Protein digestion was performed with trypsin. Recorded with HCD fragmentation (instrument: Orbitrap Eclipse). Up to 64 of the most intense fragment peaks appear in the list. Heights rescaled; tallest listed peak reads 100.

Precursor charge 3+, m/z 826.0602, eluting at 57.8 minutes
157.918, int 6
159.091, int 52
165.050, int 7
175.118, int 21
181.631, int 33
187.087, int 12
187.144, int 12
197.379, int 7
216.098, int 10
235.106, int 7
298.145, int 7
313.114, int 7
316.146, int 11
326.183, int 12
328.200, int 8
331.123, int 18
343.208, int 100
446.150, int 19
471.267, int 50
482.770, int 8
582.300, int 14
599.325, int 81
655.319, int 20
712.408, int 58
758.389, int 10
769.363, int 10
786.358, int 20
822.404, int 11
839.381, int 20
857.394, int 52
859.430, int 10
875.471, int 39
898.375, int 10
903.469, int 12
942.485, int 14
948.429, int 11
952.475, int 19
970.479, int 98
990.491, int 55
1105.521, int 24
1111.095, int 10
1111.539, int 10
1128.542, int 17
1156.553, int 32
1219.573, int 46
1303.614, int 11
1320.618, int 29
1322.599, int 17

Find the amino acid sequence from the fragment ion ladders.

For the precursor at m/z 826.0602 in charge state 3+, the neutral mass is 2475.159 Da.

y series from the C-terminal end, starting value H2O + H+ (19.018):
y1 175.118: +156.100 = R
y3 343.208: +168.090 = maybe A + P; order not shown
y4 471.267: +128.059 = Q
y5 599.325: +128.058 = Q
y6 712.408: +113.083 = L/I
y7 875.471: +163.063 = Y
y8 990.491: +115.020 = D
y9 1105.521: +115.030 = D
y10 1219.573: +114.052 = N
y11 1320.618: +101.045 = T
Delta (MH+ - last y): 1155.55 = residues left unassigned

b ions, from the N-terminus, starting at a proton (1.007):
b ion 655.319: +654.312 = residues left unassigned
b ion 786.358: +131.039 = M
b ion 857.394: +71.036 = A
b ion 970.479: +113.085 = L/I
b ion 1156.553: +186.074 = W

The steps fix <654.312>MALWTNDDYLQQ<168.090>R, where a mass stands for residues that they leave open. Leu and Ile weigh the same, so both are written L.

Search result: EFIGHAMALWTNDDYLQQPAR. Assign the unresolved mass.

EFIGHA weighs 654.313, for the gap of 654.312.
PA weighs 168.090, for the gap of 168.090.
The peptide's calculated mass is 2475.164 Da.

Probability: 0.99
Labelled peaks: 159.091 [W immonium]; 175.118 [y1]; 216.098 [int. TN]; 313.114 [int. TND-H2O]; 326.183 [y3-NH3]; 331.123 [int. TND]; 343.208 [y3]; 446.150 [int. TNDD]; 471.267 [y4]; 582.300 [y5-NH3]; 599.325 [y5]; 655.319 [b6]; 712.408 [y6]; 786.358 [b7]; 839.381 [b8-H2O]; 857.394 [b8]; 875.471 [y7]; 942.485 [a9]; 952.475 [b9-H2O]; 970.479 [b9]; 990.491 [y8]; 1105.521 [y9]; 1156.553 [b10]; 1219.573 [y10]; 1320.618 [y11]